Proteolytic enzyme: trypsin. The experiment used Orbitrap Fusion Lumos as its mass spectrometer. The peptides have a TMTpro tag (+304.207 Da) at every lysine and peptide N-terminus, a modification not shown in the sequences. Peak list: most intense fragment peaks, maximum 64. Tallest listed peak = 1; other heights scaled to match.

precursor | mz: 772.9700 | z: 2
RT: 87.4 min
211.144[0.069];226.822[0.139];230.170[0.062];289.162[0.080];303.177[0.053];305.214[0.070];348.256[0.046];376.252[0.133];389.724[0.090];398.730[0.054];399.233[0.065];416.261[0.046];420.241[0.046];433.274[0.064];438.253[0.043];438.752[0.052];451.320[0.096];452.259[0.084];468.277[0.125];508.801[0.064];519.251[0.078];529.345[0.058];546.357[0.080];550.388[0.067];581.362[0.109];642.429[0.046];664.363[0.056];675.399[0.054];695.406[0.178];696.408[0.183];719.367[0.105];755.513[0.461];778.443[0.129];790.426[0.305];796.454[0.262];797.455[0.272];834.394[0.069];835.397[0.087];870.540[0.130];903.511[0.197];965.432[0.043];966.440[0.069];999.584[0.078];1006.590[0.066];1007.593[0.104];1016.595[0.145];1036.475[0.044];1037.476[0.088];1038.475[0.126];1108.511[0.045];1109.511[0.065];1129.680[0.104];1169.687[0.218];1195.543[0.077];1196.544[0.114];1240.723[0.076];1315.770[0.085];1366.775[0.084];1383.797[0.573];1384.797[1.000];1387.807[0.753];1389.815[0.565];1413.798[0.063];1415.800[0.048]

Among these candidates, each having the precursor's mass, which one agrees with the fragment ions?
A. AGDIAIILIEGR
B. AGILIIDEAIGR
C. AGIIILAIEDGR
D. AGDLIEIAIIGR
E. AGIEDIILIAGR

E, i.e. AGIEDIILIAGR. A count of matched b and y ions gives 3 for A, 7 for B, 5 for C, 7 for D and 16 for E.

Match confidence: 99%
Assignments:
m/z 303.177: y3
m/z 305.214: whole tag
m/z 348.256: a1
m/z 376.252: b1
m/z 399.233: y4-NH3
m/z 416.261: y4
m/z 433.274: b2
m/z 529.345: y5
m/z 546.357: b3
m/z 642.429: y6
m/z 675.399: b4
m/z 755.513: y7
m/z 790.426: b5
m/z 870.540: y8
m/z 903.511: b6
m/z 999.584: y9
m/z 1016.595: b7
m/z 1129.680: b8
m/z 1169.687: y11
Probably mixed in: YLNTPIISAAMDTVTENR, charge 3, m/z 771.74; its peaks: y2 289.162, y4 519.251, b2 581.362, b3 695.406, y6 719.367, b4 796.454, y7 834.394, y8 965.432, b6 1006.590, y9 1036.475